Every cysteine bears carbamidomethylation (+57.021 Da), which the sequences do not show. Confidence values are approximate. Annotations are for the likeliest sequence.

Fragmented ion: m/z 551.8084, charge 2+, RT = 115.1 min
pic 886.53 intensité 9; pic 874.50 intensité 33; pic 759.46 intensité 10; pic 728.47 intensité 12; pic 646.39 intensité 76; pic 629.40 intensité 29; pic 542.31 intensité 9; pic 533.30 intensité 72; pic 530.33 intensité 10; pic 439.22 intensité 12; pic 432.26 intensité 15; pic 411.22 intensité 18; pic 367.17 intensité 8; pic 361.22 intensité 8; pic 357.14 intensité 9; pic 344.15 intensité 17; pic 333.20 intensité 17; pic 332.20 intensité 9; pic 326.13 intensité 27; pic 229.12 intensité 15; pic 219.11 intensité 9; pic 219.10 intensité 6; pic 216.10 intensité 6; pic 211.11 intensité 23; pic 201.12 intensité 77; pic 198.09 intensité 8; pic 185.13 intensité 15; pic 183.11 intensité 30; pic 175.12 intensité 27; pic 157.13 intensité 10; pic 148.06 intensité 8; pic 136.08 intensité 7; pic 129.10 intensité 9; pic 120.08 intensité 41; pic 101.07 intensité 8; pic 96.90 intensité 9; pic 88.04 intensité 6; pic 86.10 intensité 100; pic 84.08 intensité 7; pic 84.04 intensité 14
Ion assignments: 175.12: y1 +R | 361.22: y3 +SV | 432.26: y4 +A | 533.30: y5 +T | 646.39: y6 +I | 759.46: y7 +I | 874.50: y8 +D | 229.12: b2 +EV | 344.15: b3 +D | 211.11: b2-H2O | 326.13: b3-H2O | 439.22: b4-H2O | 201.12: a2 | 84.04: immonium E-H2O | 86.10: immonium L/I | 88.04: immonium D
Assignment: EVDIITASVR
Confidence in the match: very high
Modifications: none
Formula: C47H83N13O17
Calculated monoisotopic mass: 1101.6030 Da
Mass error: -0.7 ppm
Cleavages seen: 7 of 9
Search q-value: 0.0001
Order taken from the database: E1-V2, S8-V9

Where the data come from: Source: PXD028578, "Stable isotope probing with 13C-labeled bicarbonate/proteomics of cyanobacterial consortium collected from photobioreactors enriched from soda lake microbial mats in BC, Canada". The sample: organism: cyanobacterial consortium (Candidatus Phormidium alkaliphilum with heterotrophic bacteria); material: cell pellet; treatment: 13C-bicarbonate (2% 13C); setting: stirred photobioreactor, 16:8 h light:dark. enzyme=trypsin. The fragmentation method was HCD, and the measurements were made on Q Exactive.